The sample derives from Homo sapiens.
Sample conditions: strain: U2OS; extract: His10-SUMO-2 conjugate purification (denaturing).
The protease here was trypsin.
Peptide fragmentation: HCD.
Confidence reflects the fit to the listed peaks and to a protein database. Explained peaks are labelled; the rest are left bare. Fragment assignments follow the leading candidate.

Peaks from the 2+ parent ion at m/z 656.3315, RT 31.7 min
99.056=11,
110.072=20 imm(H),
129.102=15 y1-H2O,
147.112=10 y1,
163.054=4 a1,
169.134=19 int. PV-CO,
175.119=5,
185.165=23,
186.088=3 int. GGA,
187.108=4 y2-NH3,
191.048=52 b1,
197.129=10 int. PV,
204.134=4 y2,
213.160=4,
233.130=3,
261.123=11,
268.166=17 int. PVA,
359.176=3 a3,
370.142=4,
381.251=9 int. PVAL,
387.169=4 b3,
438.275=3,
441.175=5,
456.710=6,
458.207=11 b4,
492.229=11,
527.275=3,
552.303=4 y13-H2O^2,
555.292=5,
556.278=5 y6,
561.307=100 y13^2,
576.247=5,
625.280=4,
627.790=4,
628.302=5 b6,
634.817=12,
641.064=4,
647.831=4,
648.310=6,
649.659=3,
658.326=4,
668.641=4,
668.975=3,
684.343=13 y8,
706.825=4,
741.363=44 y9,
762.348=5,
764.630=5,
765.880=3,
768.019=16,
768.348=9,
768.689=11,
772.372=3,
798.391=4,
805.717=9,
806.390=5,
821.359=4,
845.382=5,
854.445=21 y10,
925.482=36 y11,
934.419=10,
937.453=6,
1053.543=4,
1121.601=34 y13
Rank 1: (+43.01)-M(+15.99)PVALGGAASGHGK
Match probability: 0.90
Lower-ranked matches: none
Mods: carbamylation on the N-terminus and oxidation on M1 | Chemical formula: C54H90N18O18S | Calculated mass: 1310.6401 Da | Precursor mass error: +6.3 ppm | Cleavages seen: 8 of 13 | Source protein: Axin-1 (AXIN1, O15169) | Protein positions: 502-515 | Order not shown by the fragments: P2-V3, G7-A8, A9-H12